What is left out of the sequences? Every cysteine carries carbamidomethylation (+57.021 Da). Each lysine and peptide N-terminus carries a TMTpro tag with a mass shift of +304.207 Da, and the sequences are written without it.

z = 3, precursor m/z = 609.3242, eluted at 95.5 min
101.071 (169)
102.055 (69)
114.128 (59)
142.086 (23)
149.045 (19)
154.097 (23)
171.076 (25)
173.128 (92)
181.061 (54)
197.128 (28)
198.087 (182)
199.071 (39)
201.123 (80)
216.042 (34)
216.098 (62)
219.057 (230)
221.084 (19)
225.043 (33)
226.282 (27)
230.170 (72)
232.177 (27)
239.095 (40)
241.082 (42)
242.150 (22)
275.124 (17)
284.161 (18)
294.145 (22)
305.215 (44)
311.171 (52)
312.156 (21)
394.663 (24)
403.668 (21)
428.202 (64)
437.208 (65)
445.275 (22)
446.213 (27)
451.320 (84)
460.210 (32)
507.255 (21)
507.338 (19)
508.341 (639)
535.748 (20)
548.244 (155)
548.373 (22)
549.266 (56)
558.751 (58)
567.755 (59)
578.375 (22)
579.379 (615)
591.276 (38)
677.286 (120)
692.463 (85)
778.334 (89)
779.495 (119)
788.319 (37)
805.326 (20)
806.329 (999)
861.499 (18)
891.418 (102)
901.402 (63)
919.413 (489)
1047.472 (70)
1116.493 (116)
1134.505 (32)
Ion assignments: [(451.32, "y1 +K"), (508.34, "y2 +G"), (579.38, "y3 +A"), (692.46, "y4 +L"), (779.50, "y5 +S"), (548.24, "b1 +Y[Phospho]"), (677.29, "b2 +E"), (806.33, "b3 +E"), (919.41, "b4 +L"), (1047.47, "b5 +Q"), (1134.51, "b6 +S"), (445.28, "y6-H2O^2+"), (788.32, "b3-H2O"), (901.40, "b4-H2O"), (1116.49, "b6-H2O"), (778.33, "a3"), (891.42, "a4"), (173.13, "int(SL-CO)"), (198.09, "int(QS-H2O)"), (201.12, "int(SL)"), (216.10, "int(QS)"), (242.15, "int(LQ)"), (101.07, "imm(Q)"), (102.06, "imm(E)"), (216.04, "imm(Y(ph))"), (305.22, "cleaved tag")]
Possible peptides:
1. Y[Phospho]EELQSLAGK: near certain
Molecular formula: C66[13C]14H131N14[15N]4O27P | Calculated mass: 1824.9520 Da | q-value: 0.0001 | From protein: Keratin, type II cytoskeletal 8 (KRT8, P05787) | Protein positions: 286-295 | Precursor neutral mass: 1824.951 Da | Residues whose order the peaks leave open: none

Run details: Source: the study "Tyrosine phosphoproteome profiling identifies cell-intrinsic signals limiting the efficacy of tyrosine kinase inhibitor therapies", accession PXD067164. Organism: Homo sapiens. Sample conditions: material: cultured cancer cells; medium: RPMI-1640 with 10% FBS; extract: phosphotyrosine peptide immunoprecipitation then Fe-NTA enrichment. Proteins were digested with trypsin. MS instrument: Orbitrap Exploris 480 | fragmentation: HCD.